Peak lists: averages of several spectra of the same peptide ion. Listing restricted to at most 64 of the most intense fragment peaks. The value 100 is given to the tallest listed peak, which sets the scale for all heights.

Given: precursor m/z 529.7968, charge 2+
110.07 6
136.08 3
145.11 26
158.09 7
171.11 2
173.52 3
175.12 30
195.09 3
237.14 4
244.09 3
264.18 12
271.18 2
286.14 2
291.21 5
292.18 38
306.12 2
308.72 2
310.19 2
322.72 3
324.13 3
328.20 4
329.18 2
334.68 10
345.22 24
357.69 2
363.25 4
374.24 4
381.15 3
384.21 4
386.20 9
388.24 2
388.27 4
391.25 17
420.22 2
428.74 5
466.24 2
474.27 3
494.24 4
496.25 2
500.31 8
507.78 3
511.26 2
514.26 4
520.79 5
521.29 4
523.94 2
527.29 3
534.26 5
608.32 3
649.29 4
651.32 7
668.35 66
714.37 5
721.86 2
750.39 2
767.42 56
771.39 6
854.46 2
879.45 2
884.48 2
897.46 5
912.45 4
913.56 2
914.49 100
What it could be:
1. [+144.1021]-FVHGEGLR: 99%
Modifications: an iTRAQ 4-plex tag on the N-terminus | Bond coverage: 6 of 7 | Order not shown by the fragments: H3-G4
Annotation: 110.07 [imm. H] | 145.11 [intact tag] | 158.09 [y1-NH3] | 171.11 [int GL] | 175.12 [y1] | 195.09 [int HG] | 237.14 [int VH] | 244.09 [int GEG] | 264.18 [a1] | 271.18 [y2-NH3] | 292.18 [b1] | 306.12 [int HGE-H2O] | 324.13 [int HGE] | 328.20 [y3-NH3] | 334.68 [y6^2] | 345.22 [y3] | 357.69 [b5^2] | 363.25 [a2] | 381.15 [int HGEG] | 386.20 [b6^2] | 391.25 [b2] | 474.27 [y4] | 500.31 [a3] | 514.26 [y5-NH3] | 520.79 [prec-H2O^2] | 521.29 [prec-NH3^2] | 651.32 [y6-NH3] | 668.35 [y6] | 714.37 [b5] | 750.39 [y7-NH3] | 767.42 [y7] | 771.39 [b6] | 884.48 [b7]

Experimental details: Organism(s): Plasmodium falciparum. Fragmented using HCD.